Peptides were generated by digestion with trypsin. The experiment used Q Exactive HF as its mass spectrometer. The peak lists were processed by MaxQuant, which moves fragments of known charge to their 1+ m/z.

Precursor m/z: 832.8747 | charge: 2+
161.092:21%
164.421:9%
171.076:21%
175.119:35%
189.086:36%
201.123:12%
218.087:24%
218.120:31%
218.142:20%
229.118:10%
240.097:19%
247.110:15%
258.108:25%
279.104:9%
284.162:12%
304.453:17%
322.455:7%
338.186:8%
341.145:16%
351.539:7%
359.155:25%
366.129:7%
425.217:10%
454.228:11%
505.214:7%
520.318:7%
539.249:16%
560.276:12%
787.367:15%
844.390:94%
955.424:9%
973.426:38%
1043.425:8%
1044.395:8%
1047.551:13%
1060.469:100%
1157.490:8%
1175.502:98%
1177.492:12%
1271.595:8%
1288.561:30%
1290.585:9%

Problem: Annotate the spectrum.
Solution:
| m/z | ion |
|---|---|
| 175.119 | y1 +R |
| 338.186 | y2 +Y |
| 425.217 | y3 +S |
| 539.249 | y4 +N |
| 787.367 | y6 +TF |
| 844.390 | y7 +G |
| 973.426 | y8 +E |
| 1060.469 | y9 +S |
| 1175.502 | y10 +D |
| 1288.561 | y11 +L |
| 189.086 | b2 +TS |
| 955.424 | y8-H2O |
| 1043.425 | y9-NH3 |
| 1157.490 | y10-H2O |
| 171.076 | b2-H2O |
| 258.108 | b3-H2O |
| 359.155 | b4-H2O |
| 161.092 | a2 |
| 201.123 | internal LD-CO |
| 229.118 | internal LD |

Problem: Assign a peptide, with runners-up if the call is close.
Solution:
#1 TSSTLDSEGTFNSYR [99%]

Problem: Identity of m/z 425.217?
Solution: At m/z 425.217: y3, corresponding to the last 3 residues (SYR), charge 1+.

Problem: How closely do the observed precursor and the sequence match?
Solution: The calculated m/z is 832.8736, so the error is +1.4 ppm.

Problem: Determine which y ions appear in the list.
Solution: y1, y2, y3, y4, y6, y7, y8, y9, y10 and y11.

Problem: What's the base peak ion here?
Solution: What appears at m/z 1060.469 is y9, namely the last 9 residues (SEGTFNSYR), charge 1+.